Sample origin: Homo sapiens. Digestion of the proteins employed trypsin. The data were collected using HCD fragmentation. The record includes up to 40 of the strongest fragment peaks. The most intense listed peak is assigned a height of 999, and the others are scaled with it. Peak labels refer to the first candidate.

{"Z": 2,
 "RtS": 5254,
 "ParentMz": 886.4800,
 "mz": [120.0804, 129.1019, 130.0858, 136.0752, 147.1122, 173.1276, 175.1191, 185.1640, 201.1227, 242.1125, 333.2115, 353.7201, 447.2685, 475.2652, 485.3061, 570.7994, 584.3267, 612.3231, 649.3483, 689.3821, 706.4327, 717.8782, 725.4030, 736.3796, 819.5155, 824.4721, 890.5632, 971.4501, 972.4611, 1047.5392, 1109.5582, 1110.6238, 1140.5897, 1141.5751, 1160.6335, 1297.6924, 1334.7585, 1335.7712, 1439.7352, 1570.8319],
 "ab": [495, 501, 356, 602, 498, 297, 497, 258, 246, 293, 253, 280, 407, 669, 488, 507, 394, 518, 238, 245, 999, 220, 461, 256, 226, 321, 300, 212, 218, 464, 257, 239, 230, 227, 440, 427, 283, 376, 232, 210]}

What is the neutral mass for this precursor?
1770.945 Da. Working: subtract the proton mass 1.00728 from the m/z, then multiply by 2.

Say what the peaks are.
147.1122 y1; 333.2115 y3; 689.3821 y7; 1047.5392 y10; 1160.6335 y11; 1297.6924 y12; 649.3483 y12^2; 717.8782 y13^2; 475.2652 b4; 612.3231 b5; 725.4030 b6; 824.4721 b7; 1140.5897 b10; 570.7994 b10^2; 1439.7352 b13; 129.1019 y1-H2O; 130.0858 y1-NH3; 447.2685 a4; 584.3267 a5

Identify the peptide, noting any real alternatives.
[Gln->pyro-Glu]-QIIHHLVQMGLADSVK
Confidence in the match: near certain

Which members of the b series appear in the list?
b4, b5, b6, b7, b10 and b13.

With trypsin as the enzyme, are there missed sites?
There are none.

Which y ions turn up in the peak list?
y1, y3, y7, y10, y11, y12 and y13.